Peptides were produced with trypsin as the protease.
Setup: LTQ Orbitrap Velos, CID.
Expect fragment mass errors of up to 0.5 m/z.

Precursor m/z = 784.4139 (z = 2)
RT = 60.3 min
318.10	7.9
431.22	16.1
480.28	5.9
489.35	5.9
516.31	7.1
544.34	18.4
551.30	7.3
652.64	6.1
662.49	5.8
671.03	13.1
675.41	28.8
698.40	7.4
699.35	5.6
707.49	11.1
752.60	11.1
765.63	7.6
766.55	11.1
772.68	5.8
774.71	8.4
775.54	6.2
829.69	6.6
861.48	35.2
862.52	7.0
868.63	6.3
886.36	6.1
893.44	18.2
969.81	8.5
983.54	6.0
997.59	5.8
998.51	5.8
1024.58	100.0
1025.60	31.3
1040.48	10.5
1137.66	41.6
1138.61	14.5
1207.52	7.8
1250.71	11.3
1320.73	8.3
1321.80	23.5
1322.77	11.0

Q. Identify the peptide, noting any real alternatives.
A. VM(ox)ALIYWGEGAITK
ID confidence: very high

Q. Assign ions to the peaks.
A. 489.35 (y5), 675.41 (y7 +GE), 861.48 (y8 +W), 1024.58 (y9 +Y), 1137.66 (y10 +I), 1250.71 (y11 +L), 1321.80 (y12 +A), 318.10 (b3 +VM(ox)A), 431.22 (b4 +L), 544.34 (b5 +I), 707.49 (b6 +Y), 893.44 (b7 +W), 1207.52 (b11), 1320.73 (b12 +I), 516.31 (a5), 862.52 (y8 isotope), 1025.60 (y9 isotope), 1138.61 (y10 isotope), 1322.77 (y12 isotope)

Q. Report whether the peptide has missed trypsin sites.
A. Zero.

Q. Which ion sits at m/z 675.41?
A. The signal at m/z 675.41 is annotated y7: the last 7 residues (GEGAITK), charge 1+.

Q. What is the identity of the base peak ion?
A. Ion: y9. m/z: 1024.58. Corresponds to the last 9 residues (YWGEGAITK), charge 1+.